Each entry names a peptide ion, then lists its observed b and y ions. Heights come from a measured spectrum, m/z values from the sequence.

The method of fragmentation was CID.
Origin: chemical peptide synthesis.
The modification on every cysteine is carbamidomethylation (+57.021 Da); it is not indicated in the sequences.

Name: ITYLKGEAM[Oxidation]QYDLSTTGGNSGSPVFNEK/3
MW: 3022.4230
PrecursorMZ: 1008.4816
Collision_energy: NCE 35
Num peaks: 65
338.705 2 b(6)^2
378.202 5 b(3)
390.198 17 y(3)
410.714 2 y(7)^2
491.286 3 b(4)
537.267 42 y(4)
539.762 2 y(10)^2
568.273 2 y(11)^2
576.292 1 b(10)^2
596.783 1 y(12)^2
619.381 2 b(5)
636.335 5 y(5)
647.307 3 y(13)^2
676.403 3 b(6)
697.831 9 y(14)^2
715.337 30 b(12)^2
733.388 100 y(6)
741.347 12 y(15)^2
771.879 26 b(13)^2
797.889 6 y(16)^2
805.445 14 b(7)
815.395 7 b(14)^2
820.420 41 y(7)
855.402 89 y(17)^2
865.919 14 b(15)^2
876.483 18 b(8)
877.441 76 y(8)
916.443 21 b(16)^2
936.934 33 y(18)^2
944.953 31 b(17)^2
964.473 70 y(9)
973.464 40 b(18)^2
1023.518 10 b(9)
1030.486 9 b(19)^2
1074.002 21 b(20)^2
1074.481 46 y(20)^2
1078.516 18 y(10)
1102.512 20 b(21)^2
1110.000 10 y(21)^2
1135.538 31 y(11)
1146.028 58 b(22)^2
1151.577 15 b(10)
1174.521 7 y(22)^2
1192.559 73 y(12)
1194.555 21 b(23)^2
1203.032 9 y(23)^2
1244.089 48 b(24)^2
1267.079 9 y(24)^2
1293.607 20 y(13)
1314.640 14 b(11)
1317.623 43 b(25)^2
1323.621 12 y(25)^2
1374.645 24 b(26)^2
1394.655 11 y(14)
1405.153 4 y(26)^2
1429.667 14 b(12)
1439.166 15 b(27)^2
1455.677 3 y(27)^2
1481.687 19 y(15)
1542.751 17 b(13)
1594.771 2 y(16)
1629.783 8 b(14)
1709.798 4 y(17)
1730.831 4 b(15)
1831.878 5 b(16)

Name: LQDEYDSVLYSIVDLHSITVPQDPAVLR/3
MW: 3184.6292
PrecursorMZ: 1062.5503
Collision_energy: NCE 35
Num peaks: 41
357.177 3 b(3)
448.253 3 y(8)^2
486.219 5 b(4)
548.311 1 y(10)^2
555.361 44 y(5)
649.283 4 b(5)
670.388 2 y(6)
716.899 3 y(13)^2
764.310 8 b(6)
773.441 9 y(14)^2
798.447 2 y(7)
830.954 4 y(15)^2
851.342 4 b(7)
880.489 12 y(16)^2
895.500 100 y(8)
937.031 12 y(17)^2
945.960 2 b(16)^2
950.410 11 b(8)
980.547 48 y(18)^2
989.476 3 b(17)^2
994.568 9 y(9)
1046.018 12 b(18)^2
1095.616 28 y(10)
1096.542 21 b(19)^2
1118.620 71 y(20)^2
1146.076 5 b(20)^2
1208.700 11 y(11)
1211.671 28 y(22)^2
1226.558 6 b(10)
1269.184 41 y(23)^2
1295.732 9 y(12)
1313.590 2 b(11)
1316.145 7 b(23)^2
1350.716 39 y(24)^2
1426.674 3 b(12)
1432.791 5 y(13)
1449.724 1 b(26)^2
1472.751 85 y(26)^2
1525.742 2 b(13)
1545.875 3 y(14)
1640.769 2 b(14)

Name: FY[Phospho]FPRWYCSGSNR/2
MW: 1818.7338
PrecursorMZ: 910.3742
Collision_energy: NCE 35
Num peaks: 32
289.162 2 y(2)
376.194 3 y(3)
391.105 22 b(2)
422.174 2 y(7)^2
433.215 9 y(4)
520.247 16 y(5)
538.174 17 b(3)
570.739 2 b(7)^2
593.265 6 y(9)^2
635.227 3 b(4)
641.791 95 y(10)^2
650.754 3 b(8)^2
680.278 37 y(6)
694.270 3 b(9)^2
715.325 100 y(11)^2
722.781 15 b(10)^2
766.297 4 b(11)^2
791.328 77 b(5)
823.318 7 b(12)^2
836.840 18 y(12)^2
843.341 51 y(7)
977.407 22 b(6)
1029.421 87 y(8)
1140.470 33 b(7)
1185.522 2 y(9)
1282.575 2 y(10)
1300.501 8 b(8)
1387.533 2 b(9)
1444.554 2 b(10)
1531.586 1 b(11)
1645.629 13 b(12)
1672.673 1 y(12)

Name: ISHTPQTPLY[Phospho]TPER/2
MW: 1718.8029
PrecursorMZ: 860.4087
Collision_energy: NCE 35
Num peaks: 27
338.182 7 b(3)
383.198 3 b(7)^2
401.214 6 y(3)
439.230 24 b(4)
478.218 2 y(7)^2
488.267 6 b(9)^2
502.262 12 y(4)
536.283 2 b(5)
641.297 3 y(10)^2
660.305 1 b(11)^2
664.341 6 b(6)
691.821 7 y(11)^2
708.832 2 b(12)^2
745.292 12 y(5)
760.351 33 y(12)^2
765.389 12 b(7)
773.353 2 b(13)^2
803.867 9 y(13)^2
955.428 34 y(7)
975.526 4 b(9)
1056.476 18 y(8)
1184.535 3 y(9)
1218.555 8 b(10)
1281.588 100 y(10)
1319.603 5 b(11)
1382.635 11 y(11)
1545.698 3 b(13)

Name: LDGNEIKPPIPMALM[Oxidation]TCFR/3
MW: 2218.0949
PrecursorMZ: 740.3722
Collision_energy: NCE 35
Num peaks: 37
229.118 1 b(2)
322.187 2 y(2)
400.183 1 b(4)
422.196 2 y(6)^2
457.715 1 y(7)^2
482.218 5 y(3)
523.235 1 y(8)^2
529.225 3 b(5)
539.301 4 b(10)^2
571.761 100 y(9)^2
583.266 11 y(4)
587.827 3 b(11)^2
642.309 5 b(6)
653.347 3 b(12)^2
676.830 1 y(11)^2
688.866 10 b(13)^2
725.356 11 y(12)^2
730.301 9 y(5)
770.404 2 b(7)
789.404 21 y(13)^2
818.925 4 b(15)^2
843.385 9 y(6)
845.946 27 y(14)^2
867.457 1 b(8)
869.449 3 b(16)^2
910.467 9 y(15)^2
914.422 10 y(7)
949.465 5 b(17)^2
964.510 2 b(9)
967.488 3 y(16)^2
995.999 14 y(17)^2
1022.999 3 b(18)^2
1045.463 3 y(8)
1053.513 3 y(18)^2
1077.594 37 b(10)
1142.516 13 y(9)
1305.687 1 b(12)